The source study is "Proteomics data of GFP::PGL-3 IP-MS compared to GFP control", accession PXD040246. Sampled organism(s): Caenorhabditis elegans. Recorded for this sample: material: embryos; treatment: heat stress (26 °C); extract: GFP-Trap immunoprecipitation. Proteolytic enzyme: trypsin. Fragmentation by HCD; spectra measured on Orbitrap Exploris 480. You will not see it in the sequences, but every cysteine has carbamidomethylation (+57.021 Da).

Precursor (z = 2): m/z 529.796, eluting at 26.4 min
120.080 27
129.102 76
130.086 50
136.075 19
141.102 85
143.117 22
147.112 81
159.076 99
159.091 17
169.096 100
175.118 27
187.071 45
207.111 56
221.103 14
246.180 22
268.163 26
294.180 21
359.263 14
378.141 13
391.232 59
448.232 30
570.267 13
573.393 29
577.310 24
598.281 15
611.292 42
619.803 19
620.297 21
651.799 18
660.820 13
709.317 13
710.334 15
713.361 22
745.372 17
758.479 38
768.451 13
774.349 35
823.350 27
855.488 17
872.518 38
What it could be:
1. DANGQTLLVK (prob. 0.99)
Mods: none
Theoretical neutral mass: 1057.5768 Da
Protein match: ANK_REP_REGION domain-containing protein (CELE_F22G12.4, O45398)
Location: 529-538
Organism: Caenorhabditis elegans
Measured neutral mass: 1057.577 Da
Fragment matches:
y1-H2O 129.102
y1-NH3 130.086
y1 147.112
a2 159.076
b2 187.071
y2 246.180
y3 359.263
y5 573.393
y7 758.479
y8-NH3 855.488
y8 872.518